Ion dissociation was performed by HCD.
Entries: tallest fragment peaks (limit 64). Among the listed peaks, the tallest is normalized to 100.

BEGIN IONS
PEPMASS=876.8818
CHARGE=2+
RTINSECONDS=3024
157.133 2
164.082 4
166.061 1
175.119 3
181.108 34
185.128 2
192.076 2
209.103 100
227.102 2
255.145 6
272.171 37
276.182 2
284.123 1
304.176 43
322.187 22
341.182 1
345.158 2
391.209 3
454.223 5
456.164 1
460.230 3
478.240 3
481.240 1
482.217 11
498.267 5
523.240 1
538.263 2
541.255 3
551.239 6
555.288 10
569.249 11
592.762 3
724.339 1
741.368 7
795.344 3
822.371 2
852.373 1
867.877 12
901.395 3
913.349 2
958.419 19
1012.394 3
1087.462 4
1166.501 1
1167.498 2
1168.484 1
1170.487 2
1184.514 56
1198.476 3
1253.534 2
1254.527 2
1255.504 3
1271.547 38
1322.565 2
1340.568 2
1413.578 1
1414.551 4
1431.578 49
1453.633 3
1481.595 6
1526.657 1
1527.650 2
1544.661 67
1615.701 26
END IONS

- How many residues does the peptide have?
  15 residues long.

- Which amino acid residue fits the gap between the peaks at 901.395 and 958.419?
  The spacing comes out at 57.024. That corresponds to glycine (G), residue mass 57.021.

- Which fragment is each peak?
  209.10 b2 | 1544.66 y13 | 1184.51 y10 | 1431.58 y12 | 304.18 b3-H2O | 1271.55 y11 | 272.17 y2 | 181.11 a2 | 1615.70 y14 | 322.19 b3 | 958.42 y8 | 867.88 parent-H2O^2+ | 482.22 b4 | 569.25 b5 | 555.29 y5 | 741.37 y6 | 551.24 b5-H2O | 1481.60 b13 | 255.15 y2-NH3 | 498.27 y4 | 454.22 a4 | 1087.46 y9 | 1414.55 y12-NH3 | 541.26 a5 | 1255.50 b11 | 795.34 b7 | 175.12 y1 | 901.40 y7 | 592.76 y10^2+ | 1012.39 b9 | 1198.48 b10 | 1167.50 y10-NH3 | 538.26 y5-NH3 | 1254.53 y11-NH3 | 345.16 internal ALC[+57.0215] | 1527.65 y13-H2O M+1 | 1253.53 y11-H2O | 157.13 internal AL-CO | 227.10 internal PE | 1170.49 a10 | 185.13 internal AL | 724.34 y6-NH3 | 1526.66 y13-H2O | 1166.50 y10-H2O | 481.24 y4-NH3 | 284.12 internal PEG | 1413.58 y12-H2O | 852.37 b8

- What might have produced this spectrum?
  HALC[+57.0215]SPEGC[+57.0215]WGPEPR (99%)

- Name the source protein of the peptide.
  Epidermal growth factor receptor (EGFR, P00533), residues 507 to 521.